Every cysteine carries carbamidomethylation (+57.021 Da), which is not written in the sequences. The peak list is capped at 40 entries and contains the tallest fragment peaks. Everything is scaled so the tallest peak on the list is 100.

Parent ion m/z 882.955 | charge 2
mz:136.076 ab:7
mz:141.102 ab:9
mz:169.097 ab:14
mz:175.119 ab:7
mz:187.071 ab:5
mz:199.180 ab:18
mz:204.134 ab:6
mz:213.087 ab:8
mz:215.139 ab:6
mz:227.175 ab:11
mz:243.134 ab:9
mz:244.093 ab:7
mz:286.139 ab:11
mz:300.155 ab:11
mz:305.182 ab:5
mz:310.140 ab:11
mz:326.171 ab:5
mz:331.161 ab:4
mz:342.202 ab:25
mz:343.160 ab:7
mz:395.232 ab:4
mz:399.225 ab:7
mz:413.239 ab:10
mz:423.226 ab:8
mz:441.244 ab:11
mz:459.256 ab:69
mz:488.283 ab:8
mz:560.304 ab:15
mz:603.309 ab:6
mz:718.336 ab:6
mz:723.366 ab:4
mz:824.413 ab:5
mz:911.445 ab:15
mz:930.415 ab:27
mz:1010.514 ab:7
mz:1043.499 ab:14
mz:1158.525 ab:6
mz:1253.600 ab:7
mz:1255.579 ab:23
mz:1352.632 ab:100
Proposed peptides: {"LLDAVNEVSTYTPGTGK": "99%"}
PTMs: none
Intensity explained: 50%
Cleavages seen: 12 of 16
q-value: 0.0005
Annotated peaks: 136.076 -> immonium Y; 187.071 -> int. DA; 199.180 -> a2; 204.134 -> y2; 227.175 -> b2; 244.093 -> int. NE; 286.139 -> int. DAV; 300.155 -> int. LDA; 305.182 -> y3; 342.202 -> b3; 343.160 -> int. VNE; 395.232 -> b4-H2O; 399.225 -> int. LDAV; 413.239 -> b4; 441.244 -> y5-H2O; 459.256 -> y5; 560.304 -> y6; 723.366 -> y7; 824.413 -> y8; 911.445 -> y9; 1010.514 -> y10; 1253.600 -> y12

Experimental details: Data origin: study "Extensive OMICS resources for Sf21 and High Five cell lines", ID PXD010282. The study's record names Spodoptera frugiperda and Trichoplusia ni. Sample conditions: strain: Sf21; material: cells; extract: tryptic peptides, high pH reversed-phase prefractionated; method: MaxQuant Andromeda peak list, HCD FTMS. The digestion used trypsin. Where isotope peaks gave a fragment's charge, it was converted to its singly charged m/z.